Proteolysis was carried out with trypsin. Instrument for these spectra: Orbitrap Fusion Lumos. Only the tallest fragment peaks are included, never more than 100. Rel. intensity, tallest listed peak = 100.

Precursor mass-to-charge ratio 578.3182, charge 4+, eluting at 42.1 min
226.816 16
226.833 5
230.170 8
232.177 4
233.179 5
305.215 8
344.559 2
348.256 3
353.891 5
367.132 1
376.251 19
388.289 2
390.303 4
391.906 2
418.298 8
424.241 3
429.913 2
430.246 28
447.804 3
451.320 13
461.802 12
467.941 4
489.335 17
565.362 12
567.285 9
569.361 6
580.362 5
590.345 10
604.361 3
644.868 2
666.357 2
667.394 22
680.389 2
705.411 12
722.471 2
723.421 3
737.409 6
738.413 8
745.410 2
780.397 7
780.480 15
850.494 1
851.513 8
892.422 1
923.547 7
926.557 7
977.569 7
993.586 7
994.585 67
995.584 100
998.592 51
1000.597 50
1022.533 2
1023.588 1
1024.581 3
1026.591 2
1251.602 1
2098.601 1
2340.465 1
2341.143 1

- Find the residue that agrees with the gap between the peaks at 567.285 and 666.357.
  Measured gap 99.072 versus residue mass 99.068: a match to valine (V).

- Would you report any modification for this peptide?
  Yes. Modification list: a TMTpro tag on the N-terminus and a TMTpro tag on K4.

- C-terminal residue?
  Arginine (R)

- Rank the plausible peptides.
  [TMTpro]-AGGK[TMTpro]HNDLENVGYTAR (99%)

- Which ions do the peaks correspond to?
  567.285 y5, 666.357 y6, 780.397 y7, 1022.533 y9, 1251.602 y11, 376.251 b1, 461.802 b4++, 353.891 b5+++, 391.906 b6+++, 644.868 b7++, 430.246 b7+++, 467.941 b8+++, 892.422 y8-NH3, 348.256 a1, 305.215 intact tag

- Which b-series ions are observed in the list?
  b1, b4, b5, b6, b7 and b8.